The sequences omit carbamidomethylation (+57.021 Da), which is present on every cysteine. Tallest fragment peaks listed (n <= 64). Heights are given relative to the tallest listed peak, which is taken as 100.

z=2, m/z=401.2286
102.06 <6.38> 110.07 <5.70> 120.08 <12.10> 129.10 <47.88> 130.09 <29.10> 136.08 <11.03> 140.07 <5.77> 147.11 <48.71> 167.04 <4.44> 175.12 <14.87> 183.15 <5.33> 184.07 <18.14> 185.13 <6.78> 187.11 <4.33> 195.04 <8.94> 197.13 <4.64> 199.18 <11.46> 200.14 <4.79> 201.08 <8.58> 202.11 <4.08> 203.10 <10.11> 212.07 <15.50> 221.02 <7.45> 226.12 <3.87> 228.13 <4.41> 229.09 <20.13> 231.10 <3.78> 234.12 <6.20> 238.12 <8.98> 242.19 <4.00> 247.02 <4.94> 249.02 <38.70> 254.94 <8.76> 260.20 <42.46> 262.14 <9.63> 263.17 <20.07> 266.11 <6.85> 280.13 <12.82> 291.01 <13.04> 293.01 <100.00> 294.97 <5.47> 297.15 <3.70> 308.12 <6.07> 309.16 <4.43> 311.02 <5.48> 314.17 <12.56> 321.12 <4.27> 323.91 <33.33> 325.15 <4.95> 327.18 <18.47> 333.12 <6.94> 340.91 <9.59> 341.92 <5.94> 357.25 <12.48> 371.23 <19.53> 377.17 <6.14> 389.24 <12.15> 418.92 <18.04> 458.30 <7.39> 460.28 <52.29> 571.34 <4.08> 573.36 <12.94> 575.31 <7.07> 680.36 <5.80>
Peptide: NNIAEIK
Confidence: very strong
Molecular formula: C34H60N10O12
Theoretical neutral mass: 800.4392 Da
Error: +4.3 ppm
Share of listed intensity explained: 37%
Bond coverage: 5 of 6
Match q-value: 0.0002
From protein: Intermembrane lipid transfer protein VPS13C (VPS13C, Q709C8)
Protein positions: 1102-1108
Protein's organism: Homo sapiens
Neutral mass: 800.443 Da
Stretches of unproven order: none
Peak annotations:
102.06	E immonium
129.10	y1-H2O
130.09	y1-NH3
147.11	y1
212.07	b2-NH3
229.09	b2
242.19	y2-H2O
260.20	y2
314.17	IAE internal
325.15	b3-NH3
371.23	y3-H2O
389.24	y3
460.28	y4
573.36	y5

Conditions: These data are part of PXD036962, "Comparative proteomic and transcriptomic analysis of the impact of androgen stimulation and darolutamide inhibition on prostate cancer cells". Organism of origin: Homo sapiens. Sample conditions: strain: VCaP; material: prostate cancer cell line. The protease used was trypsin. Instrument: Q Exactive Plus; fragmentation: HCD.